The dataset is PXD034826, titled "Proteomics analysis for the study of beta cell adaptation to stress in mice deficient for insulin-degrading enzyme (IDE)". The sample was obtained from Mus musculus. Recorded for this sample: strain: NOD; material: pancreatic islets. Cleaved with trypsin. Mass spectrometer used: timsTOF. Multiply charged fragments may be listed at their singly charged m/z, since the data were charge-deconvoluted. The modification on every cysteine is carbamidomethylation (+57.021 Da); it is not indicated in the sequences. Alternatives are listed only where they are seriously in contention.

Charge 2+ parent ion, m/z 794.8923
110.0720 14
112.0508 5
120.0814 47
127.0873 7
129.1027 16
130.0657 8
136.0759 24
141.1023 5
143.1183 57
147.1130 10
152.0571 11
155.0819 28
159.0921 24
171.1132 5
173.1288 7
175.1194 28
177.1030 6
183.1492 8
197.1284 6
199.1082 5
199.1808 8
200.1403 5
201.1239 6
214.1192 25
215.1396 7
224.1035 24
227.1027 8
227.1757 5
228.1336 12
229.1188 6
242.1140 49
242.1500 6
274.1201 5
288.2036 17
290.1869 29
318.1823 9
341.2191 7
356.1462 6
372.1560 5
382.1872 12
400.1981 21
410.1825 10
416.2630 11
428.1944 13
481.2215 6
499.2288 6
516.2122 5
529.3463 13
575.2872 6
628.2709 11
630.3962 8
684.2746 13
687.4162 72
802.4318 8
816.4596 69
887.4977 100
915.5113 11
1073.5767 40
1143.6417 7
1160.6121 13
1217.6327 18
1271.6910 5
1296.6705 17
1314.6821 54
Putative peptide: (pyro)-QYPGSWAEGTLQLR
Match confidence: almost certain, 99%
Mods: cyclisation to pyroglutamate on the N-terminus
Elemental formula: C72H105N19O22
Calculated monoisotopic mass: 1587.7682 Da
Bond coverage: 12 of 13
Neutral mass: 1587.770 Da
Peak labels: 887.4977: y8, 687.4162: y6, 816.4596: y7, 1314.6821: y12, 242.1140: int. PGS, 1073.5767: y9, 175.1194: y1, 155.0819: int. PG, 224.1035: int. PGS-H2O, 136.0759: imm(Y), 159.0921: imm(W), 1217.6327: y11, 1296.6705: y12-H2O, 288.2036: y2, 529.3463: y4, 684.2746: b6-H2O, 1160.6121: y10, 428.1944: int. PGSW, 628.2709: int. PGSWAE, 416.2630: y3, 630.3962: y5, 127.0873: int. PG-CO, 215.1396: int. TL, 499.2288: int. PGSWA, 197.1284: int. TL-H2O, 242.1500: int. LQ, 516.2122: b5, 372.1560: b3, 274.1201: int. SW